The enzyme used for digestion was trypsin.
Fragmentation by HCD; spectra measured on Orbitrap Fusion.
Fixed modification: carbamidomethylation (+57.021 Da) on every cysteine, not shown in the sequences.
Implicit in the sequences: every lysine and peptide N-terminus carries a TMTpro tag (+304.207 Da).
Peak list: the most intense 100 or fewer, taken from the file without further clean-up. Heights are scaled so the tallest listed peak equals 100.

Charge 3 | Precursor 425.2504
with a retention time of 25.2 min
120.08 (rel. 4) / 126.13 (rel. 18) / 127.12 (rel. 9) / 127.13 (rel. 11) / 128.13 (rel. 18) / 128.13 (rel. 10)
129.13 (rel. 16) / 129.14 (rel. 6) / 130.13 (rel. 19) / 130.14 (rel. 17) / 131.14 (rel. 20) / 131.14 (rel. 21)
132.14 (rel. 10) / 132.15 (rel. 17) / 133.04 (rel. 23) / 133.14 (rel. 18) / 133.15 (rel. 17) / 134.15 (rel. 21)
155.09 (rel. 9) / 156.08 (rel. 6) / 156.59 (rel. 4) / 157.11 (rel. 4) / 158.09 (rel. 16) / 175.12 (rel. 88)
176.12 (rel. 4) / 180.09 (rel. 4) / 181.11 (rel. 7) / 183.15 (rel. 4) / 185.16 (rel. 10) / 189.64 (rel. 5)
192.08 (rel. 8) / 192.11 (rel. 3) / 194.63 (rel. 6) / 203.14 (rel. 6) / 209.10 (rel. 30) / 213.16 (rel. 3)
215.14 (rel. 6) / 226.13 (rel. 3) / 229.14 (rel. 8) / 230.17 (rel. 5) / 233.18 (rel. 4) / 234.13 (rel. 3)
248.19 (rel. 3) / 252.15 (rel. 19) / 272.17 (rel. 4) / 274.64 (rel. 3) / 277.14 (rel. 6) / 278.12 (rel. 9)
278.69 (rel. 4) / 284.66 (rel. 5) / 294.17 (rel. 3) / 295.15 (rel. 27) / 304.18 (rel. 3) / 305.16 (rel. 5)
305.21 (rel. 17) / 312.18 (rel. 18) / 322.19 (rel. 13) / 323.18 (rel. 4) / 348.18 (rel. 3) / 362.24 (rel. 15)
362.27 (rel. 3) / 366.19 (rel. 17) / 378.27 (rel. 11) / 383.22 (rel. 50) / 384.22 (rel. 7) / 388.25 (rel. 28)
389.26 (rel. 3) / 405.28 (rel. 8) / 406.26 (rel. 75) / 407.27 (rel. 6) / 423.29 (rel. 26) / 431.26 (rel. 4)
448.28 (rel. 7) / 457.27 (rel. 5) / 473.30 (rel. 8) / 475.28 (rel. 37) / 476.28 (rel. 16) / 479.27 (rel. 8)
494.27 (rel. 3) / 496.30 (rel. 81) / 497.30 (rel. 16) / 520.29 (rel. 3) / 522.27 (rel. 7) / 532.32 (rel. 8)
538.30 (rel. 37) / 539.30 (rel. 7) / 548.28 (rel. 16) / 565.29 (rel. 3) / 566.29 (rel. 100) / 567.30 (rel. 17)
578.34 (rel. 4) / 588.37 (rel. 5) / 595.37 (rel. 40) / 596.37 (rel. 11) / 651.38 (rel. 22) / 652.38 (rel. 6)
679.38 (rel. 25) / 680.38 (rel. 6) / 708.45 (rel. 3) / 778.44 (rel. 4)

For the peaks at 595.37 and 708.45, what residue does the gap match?
With a residue mass of 113.08, leucine or isoleucine (L/I) matches the gap of 113.08.

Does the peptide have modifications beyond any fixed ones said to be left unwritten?
Modifications to report: none.

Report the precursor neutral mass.
It comes to 1272.729 Da, via (m/z − 1.00728) × 3.

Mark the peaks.
reporter at 126.13, reporter at 127.12, reporter at 127.13, reporter at 128.13, reporter at 128.13, reporter at 129.13, reporter at 129.14, reporter at 130.13, reporter at 130.14, reporter at 131.14, reporter at 131.14, reporter at 132.14, reporter at 132.15, immonium C(cam) at 133.04, reporter at 133.14, reporter at 133.15, reporter at 134.15, y2++ at 156.59, y1-H2O at 157.11, y1-NH3 at 158.09, y1 at 175.12, y1 M+1 at 176.12, int AH-CO at 181.11, int IV-CO at 185.16, y3++ at 192.11, int AH at 209.10, int IV at 213.16, y2-H2O at 294.17, y2-NH3 at 295.15, tag ion at 305.21, y2 at 312.18, int IAH at 322.19, y3-NH3 at 366.19, a1 at 378.27, y3 at 383.22, y3 M+1 at 384.22, b1 at 406.26, b1 M+1 at 407.27, y4-NH3 at 479.27, y4 at 496.30, y4 M+1 at 497.30, a2 at 538.30, a2 M+1 at 539.30, b2-H2O at 548.28, b2 at 566.29, b2 M+1 at 567.30, y5-NH3 at 578.34, y5 at 595.37, y5 M+1 at 596.37, a3 at 651.38, a3 M+1 at 652.38, b3 at 679.38, b3 M+1 at 680.38, y6 at 708.45, b4 at 778.44

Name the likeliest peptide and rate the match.
  TCIVIAHR (firm)

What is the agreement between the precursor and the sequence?
We calculate m/z 425.2505, so the error is -0.3 ppm.